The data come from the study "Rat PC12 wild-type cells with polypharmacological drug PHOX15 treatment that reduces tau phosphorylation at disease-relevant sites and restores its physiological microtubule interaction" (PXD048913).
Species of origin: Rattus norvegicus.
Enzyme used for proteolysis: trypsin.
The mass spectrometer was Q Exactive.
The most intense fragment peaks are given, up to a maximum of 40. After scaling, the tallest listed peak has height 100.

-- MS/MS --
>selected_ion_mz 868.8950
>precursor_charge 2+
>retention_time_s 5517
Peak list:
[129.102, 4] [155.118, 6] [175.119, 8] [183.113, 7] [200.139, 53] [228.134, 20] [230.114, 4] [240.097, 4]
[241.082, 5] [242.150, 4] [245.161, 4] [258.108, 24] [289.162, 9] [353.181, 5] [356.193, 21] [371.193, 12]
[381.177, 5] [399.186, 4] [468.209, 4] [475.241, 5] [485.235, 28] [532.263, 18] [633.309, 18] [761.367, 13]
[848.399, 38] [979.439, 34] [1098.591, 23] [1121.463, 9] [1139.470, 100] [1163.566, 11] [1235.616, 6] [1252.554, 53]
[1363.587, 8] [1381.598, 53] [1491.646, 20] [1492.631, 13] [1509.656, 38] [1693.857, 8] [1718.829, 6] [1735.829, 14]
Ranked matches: {"NIQEIC(cam)MSQTGWNR": 0.99}
Modified residues: carbamidomethylation on C6; Formula: C71H113N23O24S2; Mass error: -0.9 ppm; Matched intensity: 86%; Bonds covered: 12 of 13; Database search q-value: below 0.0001; Source protein: Glucose-6-phosphate 1-dehydrogenase (G6pdx, P05370); Protein positions: 153-166; Species: Rattus norvegicus; Observed mass: 1735.775 Da; Order taken from the database: N1-I2
Peak labels:
| m/z | ion |
|---|---|
| 175.12 | y1 |
| 200.14 | a2 |
| 228.13 | b2 |
| 230.11 | internal-QT |
| 240.10 | internal-QE-18 |
| 242.15 | internal-IQ |
| 258.11 | internal-QE |
| 289.16 | y2 |
| 353.18 | internal-IQE-18 |
| 356.19 | b3 |
| 371.19 | internal-IQE |
| 468.21 | b4-17 |
| 475.24 | y3 |
| 485.24 | b4 |
| 532.26 | y4 |
| 633.31 | y5 |
| 761.37 | y6 |
| 848.40 | y7 |
| 979.44 | y8 |
| 1121.46 | y9-18 |
| 1139.47 | y9 |
| 1252.55 | y10 |
| 1363.59 | y11-18 |
| 1381.60 | y11 |
| 1491.65 | y12-18 |
| 1492.63 | y12-17 |
| 1509.66 | y12 |